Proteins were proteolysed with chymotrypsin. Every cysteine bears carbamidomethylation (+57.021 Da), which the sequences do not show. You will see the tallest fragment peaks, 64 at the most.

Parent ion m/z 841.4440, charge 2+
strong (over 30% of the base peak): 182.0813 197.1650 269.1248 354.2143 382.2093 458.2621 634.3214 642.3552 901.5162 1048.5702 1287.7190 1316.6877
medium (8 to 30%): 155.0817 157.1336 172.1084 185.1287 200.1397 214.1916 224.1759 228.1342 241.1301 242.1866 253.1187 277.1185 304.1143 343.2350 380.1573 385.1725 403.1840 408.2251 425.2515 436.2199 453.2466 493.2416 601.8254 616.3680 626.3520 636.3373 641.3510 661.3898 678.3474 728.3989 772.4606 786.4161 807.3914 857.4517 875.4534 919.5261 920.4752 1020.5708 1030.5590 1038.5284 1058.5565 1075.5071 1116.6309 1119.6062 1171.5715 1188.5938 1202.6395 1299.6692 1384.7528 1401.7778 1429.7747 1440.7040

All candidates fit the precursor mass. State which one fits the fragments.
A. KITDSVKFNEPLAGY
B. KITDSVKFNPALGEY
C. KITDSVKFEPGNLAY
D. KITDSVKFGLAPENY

It's C: KITDSVKFEPGNLAY.

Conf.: 99%
Ions assigned:
  182.0813 y1
  214.1916 a2
  224.1759 b2-18
  242.1866 b2
  253.1187 y2
  269.1248 int. PGN
  304.1143 int. TDS
  343.2350 b3
  382.2093 int. PGNL
  403.1840 int. TDSV
  453.2466 int. PGNLA
  458.2621 b4
  601.8254 b11^2
  626.3520 b6-18
  634.3214 y6
  772.4606 b7
  901.5162 b8-18
  919.5261 b8
  1020.5708 a9
  1030.5590 b9-18
  1038.5284 y9
  1048.5702 b9
  1202.6395 b11
  1299.6692 b12-17
  1316.6877 b12
  1401.7778 a13
  1429.7747 b13
  1440.7040 y13